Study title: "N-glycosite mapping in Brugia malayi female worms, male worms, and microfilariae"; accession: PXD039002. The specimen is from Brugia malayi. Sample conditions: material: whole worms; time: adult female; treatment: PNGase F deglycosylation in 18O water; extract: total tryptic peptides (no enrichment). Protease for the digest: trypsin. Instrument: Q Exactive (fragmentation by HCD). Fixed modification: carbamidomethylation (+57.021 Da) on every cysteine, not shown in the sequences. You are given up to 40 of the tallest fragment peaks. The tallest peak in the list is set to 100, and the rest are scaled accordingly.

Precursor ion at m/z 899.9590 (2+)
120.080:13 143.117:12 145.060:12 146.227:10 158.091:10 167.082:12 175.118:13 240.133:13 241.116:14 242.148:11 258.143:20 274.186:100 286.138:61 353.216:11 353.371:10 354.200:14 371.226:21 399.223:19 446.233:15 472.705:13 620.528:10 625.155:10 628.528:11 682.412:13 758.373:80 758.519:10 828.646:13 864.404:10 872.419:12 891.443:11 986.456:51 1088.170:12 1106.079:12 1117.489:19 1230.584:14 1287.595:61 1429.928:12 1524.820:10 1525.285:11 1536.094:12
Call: N[+0.9840]GILLGLMNNPSQGDVR
Chance of being right: 98%
PTMs: deamidation on N1
Formula: C75H127N23O26S
Monoisotopic mass: 1797.9043 Da
Taxon: Brugia malayi
Measured neutral mass: 1797.903 Da
Residues the ladder does not order: N1-I3, P11-Q13, G14-D15
Annotated peaks: y(1) (175.118), y(2) (274.186), y(4) (446.233), y(7) (758.373), y(8) (872.419), y(9) (986.456), y(10) (1117.489), y(11) (1230.584), y(12) (1287.595), b(3) (286.138), b(4) (399.223), b(7) (682.412), y(1)-NH3 (158.091), a(2) (145.060), a(3) (258.143), a(4) (371.226), precursor-NH3++ (891.443)